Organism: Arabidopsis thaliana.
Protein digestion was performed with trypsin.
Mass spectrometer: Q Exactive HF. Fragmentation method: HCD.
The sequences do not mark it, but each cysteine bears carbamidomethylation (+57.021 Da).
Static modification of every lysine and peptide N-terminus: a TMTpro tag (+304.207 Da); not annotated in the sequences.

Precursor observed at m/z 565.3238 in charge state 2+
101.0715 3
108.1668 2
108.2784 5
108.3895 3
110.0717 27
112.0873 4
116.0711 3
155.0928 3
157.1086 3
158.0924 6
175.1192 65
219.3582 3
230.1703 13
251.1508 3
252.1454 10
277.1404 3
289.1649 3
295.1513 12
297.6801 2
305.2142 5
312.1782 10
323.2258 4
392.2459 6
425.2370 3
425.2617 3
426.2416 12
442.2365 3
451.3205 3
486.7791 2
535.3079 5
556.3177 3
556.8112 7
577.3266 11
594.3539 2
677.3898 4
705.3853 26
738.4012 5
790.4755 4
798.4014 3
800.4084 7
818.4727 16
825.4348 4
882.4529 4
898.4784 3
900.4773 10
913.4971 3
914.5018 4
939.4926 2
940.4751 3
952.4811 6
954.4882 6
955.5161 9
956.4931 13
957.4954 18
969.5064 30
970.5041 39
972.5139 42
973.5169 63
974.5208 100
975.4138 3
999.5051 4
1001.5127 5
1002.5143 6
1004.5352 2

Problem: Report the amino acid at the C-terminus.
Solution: Residue: arginine (R).

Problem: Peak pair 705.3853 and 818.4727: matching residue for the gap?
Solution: The residue matching the gap of 113.0874 is leucine or isoleucine (L/I), residue mass 113.0841.

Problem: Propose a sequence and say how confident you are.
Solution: SGQQIHR (0.99)

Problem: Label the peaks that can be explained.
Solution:
mz,ion
175.1192,y1
312.1782,y2
425.2617,y3
738.4012,y6
392.2459,b1
577.3266,b3
705.3853,b4
818.4727,b5
157.1086,y1-H2O
158.0924,y1-NH3
295.1513,y2-NH3
535.3079,y4-H2O
677.3898,a4
790.4755,a5
556.3177,precursor-H2O^2
556.8112,precursor-NH3^2
101.0715,immonium Q
110.0717,immonium H
112.0873,immonium R-NH3
305.2142,tag ion